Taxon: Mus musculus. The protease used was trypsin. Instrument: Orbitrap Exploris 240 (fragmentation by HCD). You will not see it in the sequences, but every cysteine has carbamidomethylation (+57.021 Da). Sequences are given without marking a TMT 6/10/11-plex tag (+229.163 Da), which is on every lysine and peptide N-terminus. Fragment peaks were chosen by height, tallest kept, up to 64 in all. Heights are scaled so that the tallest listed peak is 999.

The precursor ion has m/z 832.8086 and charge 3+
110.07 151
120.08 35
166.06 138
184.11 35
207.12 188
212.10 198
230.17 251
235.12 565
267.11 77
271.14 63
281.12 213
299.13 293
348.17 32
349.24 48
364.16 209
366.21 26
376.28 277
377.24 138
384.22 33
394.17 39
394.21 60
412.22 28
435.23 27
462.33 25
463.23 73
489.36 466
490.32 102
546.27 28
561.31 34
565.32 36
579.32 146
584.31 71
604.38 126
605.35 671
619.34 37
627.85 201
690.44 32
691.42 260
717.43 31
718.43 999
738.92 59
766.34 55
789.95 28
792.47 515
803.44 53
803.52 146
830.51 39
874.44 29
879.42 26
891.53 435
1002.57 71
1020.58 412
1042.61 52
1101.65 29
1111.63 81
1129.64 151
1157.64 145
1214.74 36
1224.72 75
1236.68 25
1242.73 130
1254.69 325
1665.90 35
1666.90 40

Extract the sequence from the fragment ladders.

Given a precursor m/z of 832.8086 and a charge of 3+, the neutral mass equals 2495.404 Da.

We read the y series from the C-terminus, starting from water plus a proton (19.018):
y1 376.28: +357.26 = K(+229.16)
y2 489.36: +113.08 = L/I
y3 604.38: +115.02 = D
y4 691.42: +87.04 = S
y5 792.47: +101.05 = T
y6 891.53: +99.06 = V
y7 1020.58: +129.05 = E
y8 1157.64: +137.06 = H
y9 1254.69: +97.05 = P
y? 1665.90: +411.21 = a stretch of undetermined residues
Remainder from the last y ion to MH+: 830.51 = a stretch of undetermined residues

b ladder from the N-terminus, baseline proton = 1.007:
b1 377.24: +376.23 = F with the terminal +229.16
b2 490.32: +113.08 = L/I
b3 605.35: +115.03 = D
b4 718.43: +113.08 = L/I
b? 1042.61: +324.18 = a stretch of undetermined residues
b? 1129.64: +87.03 = S
b? 1242.73: +113.09 = L/I

Across the two ladders, b 718.43 to the complement of y 1665.90: 113.09 = L/I
Across the two ladders, b 1042.61 to the complement of y 1665.90: 211.09 = a gap consistent with N + P

These singly charged ions give only part of the sequence: FLDLL[gap 211.09]SLPHEVTSDLK. L stands for leucine or isoleucine, which have the same mass.

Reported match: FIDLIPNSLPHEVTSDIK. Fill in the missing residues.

211.09: PN, 211.096 by calculation
Whole peptide: calculated 2495.404 Da, measured 2495.404.

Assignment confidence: very high
Interpreted peaks: 376.28 is y1 | 489.36 is y2 | 604.38 is y3 | 691.42 is y4 | 792.47 is y5 | 891.53 is y6 | 1020.58 is y7 | 1157.64 is y8 | 579.32 is y8^2 | 1254.69 is y9 | 627.85 is y9^2 | 1665.90 is y13 | 377.24 is b1 | 490.32 is b2 | 605.35 is b3 | 718.43 is b4 | 1042.61 is b7 | 1129.64 is b8 | 1242.73 is b9 | 738.92 is b11^2 | 803.44 is b12^2 | 1002.57 is y7-H2O | 1236.68 is y9-H2O | 1111.63 is b8-H2O | 1224.72 is b9-H2O | 349.24 is a1 | 462.33 is a2 | 690.44 is a4 | 1101.65 is a8 | 1214.74 is a9 | 184.11 is internal PN-CO | 207.12 is internal PH-CO | 212.10 is internal PN | 235.12 is internal PH | 267.11 is internal HE | 281.12 is internal PNS-H2O | 299.13 is internal PNS | 364.16 is internal PHE | 412.22 is internal IPNS | 435.23 is internal SLPH | 463.23 is internal PHEV | 110.07 is H immonium | 120.08 is F immonium | 230.17 is intact tag | 1666.90 is y13 13C